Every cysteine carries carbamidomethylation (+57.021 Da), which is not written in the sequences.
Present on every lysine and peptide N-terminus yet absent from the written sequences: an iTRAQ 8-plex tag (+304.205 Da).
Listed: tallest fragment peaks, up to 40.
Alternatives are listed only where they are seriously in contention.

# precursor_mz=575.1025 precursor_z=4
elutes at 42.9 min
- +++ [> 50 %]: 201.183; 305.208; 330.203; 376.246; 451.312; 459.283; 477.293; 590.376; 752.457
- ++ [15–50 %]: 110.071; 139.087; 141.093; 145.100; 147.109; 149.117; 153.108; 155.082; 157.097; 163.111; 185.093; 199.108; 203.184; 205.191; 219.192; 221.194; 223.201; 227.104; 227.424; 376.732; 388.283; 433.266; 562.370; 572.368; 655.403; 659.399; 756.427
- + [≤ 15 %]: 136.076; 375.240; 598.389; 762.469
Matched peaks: {"451.312": "y1", "655.403": "y3", "752.457": "y4", "376.732": "y4²⁺", "762.469": "y8²⁺", "376.246": "b1", "477.293": "b2", "590.376": "b3", "459.283": "b2-H2O", "572.368": "b3-H2O", "155.082": "internal PG", "157.097": "internal PS-CO", "185.093": "internal PS", "659.399": "internal PEK", "305.208": "cleaved tag"}
Peptide candidates:
- ATLPSPEKLPGFK (0.99)
Elemental formula: C86[13C]21H177N24[15N]3O27
Monoisotopic mass: 2296.3923 Da
Error: -5.0 ppm
Intensity explained: 52%
Cleavages seen: 7 of 12
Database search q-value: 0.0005
Protein: Ubiquitin-like modifier-activating enzyme 1 (UBA1, A0A452FHX6)
Order not fixed by the main ion series: P4-S5, P6-L9, G11-F12

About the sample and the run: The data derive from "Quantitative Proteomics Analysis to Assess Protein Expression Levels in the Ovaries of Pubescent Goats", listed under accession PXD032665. The sample comes from Capra hircus. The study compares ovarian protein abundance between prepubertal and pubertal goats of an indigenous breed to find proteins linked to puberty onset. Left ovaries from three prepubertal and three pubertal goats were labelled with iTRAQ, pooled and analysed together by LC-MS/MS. Sample details: strain: Anhui white goat; material: ovary; itraq mix: prepubertal and pubertal ovaries. Proteins were cut into peptides with trypsin. Data were collected on Q Exactive HF.